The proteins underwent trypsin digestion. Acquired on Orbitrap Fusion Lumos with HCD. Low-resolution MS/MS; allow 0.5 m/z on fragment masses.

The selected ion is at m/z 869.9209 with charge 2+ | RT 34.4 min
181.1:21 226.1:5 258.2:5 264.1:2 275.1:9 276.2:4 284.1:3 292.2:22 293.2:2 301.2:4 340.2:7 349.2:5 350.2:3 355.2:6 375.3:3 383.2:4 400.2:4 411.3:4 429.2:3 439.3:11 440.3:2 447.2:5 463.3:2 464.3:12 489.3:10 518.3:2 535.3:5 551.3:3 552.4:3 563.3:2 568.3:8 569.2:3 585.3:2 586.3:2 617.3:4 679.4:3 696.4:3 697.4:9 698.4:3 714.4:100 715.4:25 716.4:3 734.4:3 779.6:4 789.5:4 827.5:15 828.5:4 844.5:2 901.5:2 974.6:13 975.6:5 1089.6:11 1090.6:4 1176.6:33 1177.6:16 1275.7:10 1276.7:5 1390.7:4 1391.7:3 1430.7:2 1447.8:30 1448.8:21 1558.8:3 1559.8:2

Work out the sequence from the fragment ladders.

Precursor m/z 869.9209 at 2+ works out to 1737.827 Da neutral mass.

For the y series, read from the C-terminus and start from water plus a proton (19.018):
y ion 375.3: +356.3 = residues left unassigned
y ion 489.3: +114.0 = N
y ion 617.3: +128.0 = K/Q
y ion 714.4: +97.1 = P
y ion 827.5: +113.1 = L/I
y ion 974.6: +147.1 = F
y ion 1089.6: +115.0 = D
y ion 1176.6: +87.0 = S
y ion 1275.7: +99.1 = V
y ion 1390.7: +115.0 = D
y ion 1447.8: +57.1 = G
From the final y ion to the whole peptide (MH+): 291.0 = a gap (could be K/Q + Y, in either order)

b series, N-terminal residue first, counted from a proton (1.007):
b2 292.2: +291.2 = a gap (could be K/Q + Y, in either order)
b3 349.2: +57.0 = G
b4 464.3: +115.1 = D
b5 563.3: +99.0 = V

The steps fix [291.2 Da]GDVSDFLP(K/Q)N[356.3 Da], where a mass stands for residues that they leave open. Each L may be isoleucine.

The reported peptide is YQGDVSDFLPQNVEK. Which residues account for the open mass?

291.2 = YQ (calculated 291.122)
356.3 = VEK (calculated 356.206)
Calculated mass 1737.821 Da; observed 1737.827 Da.

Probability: 99%
Fragment annotation: 375.3 y3 | 489.3 y4 | 617.3 y5 | 714.4 y6 | 827.5 y7 | 974.6 y8 | 1089.6 y9 | 1176.6 y10 | 1275.7 y11 | 1390.7 y12 | 1447.8 y13 | 292.2 b2 | 349.2 b3 | 464.3 b4 | 563.3 b5 | 258.2 y2-H2O | 696.4 y6-H2O | 697.4 y6-NH3 | 1430.7 y13-NH3 | 1558.8 y14-NH3 | 275.1 b2-NH3 | 447.2 b4-NH3 | 264.1 a2 | 535.3 a5 | 698.4 y6-NH3 isotope | 715.4 y6 isotope | 828.5 y7 isotope | 975.6 y8 isotope | 1090.6 y9 isotope | 1177.6 y10 isotope | 1276.7 y11 isotope | 1391.7 y12 isotope | 1448.8 y13 isotope | 1559.8 y14-NH3 isotope